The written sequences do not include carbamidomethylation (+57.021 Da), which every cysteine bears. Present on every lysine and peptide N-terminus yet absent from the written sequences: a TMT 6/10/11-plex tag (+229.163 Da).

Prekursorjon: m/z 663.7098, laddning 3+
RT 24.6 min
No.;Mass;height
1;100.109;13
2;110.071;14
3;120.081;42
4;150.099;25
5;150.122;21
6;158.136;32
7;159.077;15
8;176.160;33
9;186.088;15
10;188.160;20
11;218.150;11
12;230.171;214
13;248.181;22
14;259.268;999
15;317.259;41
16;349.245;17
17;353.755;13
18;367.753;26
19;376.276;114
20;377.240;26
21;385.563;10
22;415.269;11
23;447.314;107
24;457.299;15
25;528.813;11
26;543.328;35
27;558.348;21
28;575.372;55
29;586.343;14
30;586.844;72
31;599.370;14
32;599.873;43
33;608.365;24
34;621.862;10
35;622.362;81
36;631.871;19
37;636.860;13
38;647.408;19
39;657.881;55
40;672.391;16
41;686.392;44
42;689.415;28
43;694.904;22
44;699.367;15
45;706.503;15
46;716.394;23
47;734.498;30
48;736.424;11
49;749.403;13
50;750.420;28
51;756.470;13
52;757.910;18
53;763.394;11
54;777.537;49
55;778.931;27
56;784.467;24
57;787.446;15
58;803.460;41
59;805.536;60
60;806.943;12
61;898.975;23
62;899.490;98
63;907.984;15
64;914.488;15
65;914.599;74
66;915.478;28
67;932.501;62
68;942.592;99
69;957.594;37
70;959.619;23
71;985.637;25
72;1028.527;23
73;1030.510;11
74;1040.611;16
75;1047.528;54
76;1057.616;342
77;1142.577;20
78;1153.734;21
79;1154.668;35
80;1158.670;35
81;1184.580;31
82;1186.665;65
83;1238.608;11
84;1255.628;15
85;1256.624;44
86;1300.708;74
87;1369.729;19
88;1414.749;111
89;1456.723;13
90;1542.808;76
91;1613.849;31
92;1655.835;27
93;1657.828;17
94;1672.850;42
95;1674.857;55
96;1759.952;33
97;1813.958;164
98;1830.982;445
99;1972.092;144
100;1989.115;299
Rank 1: FKAHDENNQAK
Estimated confidence: 99%
Modifications: only the fixed ones | Formula: C79[13C]12H144N21[15N]3O25 | Mass error: +1.4 ppm | Matched intensity: 42% | Bonds covered: 10 of 10 | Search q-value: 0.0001 | Protein: Small ribosomal subunit protein uS17 (rpsQ, P12874) | Position in protein: 46-56 | Organism: Bacillus subtilis | Precursor neutral mass: 1988.108 Da | Residues the ladder does not order: none
Ion assignments: 110.07 -> imm H; 120.08 -> imm F; 230.17 -> intact tag; 349.25 -> a_1; 367.75 -> b_2++; 376.28 -> y_1; 377.24 -> b_1; 447.31 -> y_2; 558.35 -> y_3-NH3; 575.37 -> y_3; 672.39 -> y_4-NH3; 689.42 -> y_4; 699.37 -> b_8-NH3++; 706.50 -> a_2; 734.50 -> b_2; 763.39 -> b_9-NH3++; 777.54 -> a_3; 803.46 -> y_5; 805.54 -> b_3; 806.94 -> y_10++; 914.49 -> y_6-H2O; 914.60 -> a_4; 915.48 -> y_6-NH3; 932.50 -> y_6; 942.59 -> b_4; 1030.51 -> y_7-NH3; 1047.53 -> y_7; 1057.62 -> b_5; 1158.67 -> a_6; 1184.58 -> y_8; 1186.67 -> b_6; 1238.61 -> y_9-NH3; 1255.63 -> y_9; 1300.71 -> b_7; 1414.75 -> b_8; 1542.81 -> b_9; 1613.85 -> b_10; 1989.12 -> precursor

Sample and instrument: The sample comes from Bacillus subtilis PY79. Sample details: strain: PY79; material: mature spores; extract: high pH reversed-phase peptide fraction; fraction: 5. Digest: trypsin. The mass spectrometer used for acquisition was Orbitrap Fusion.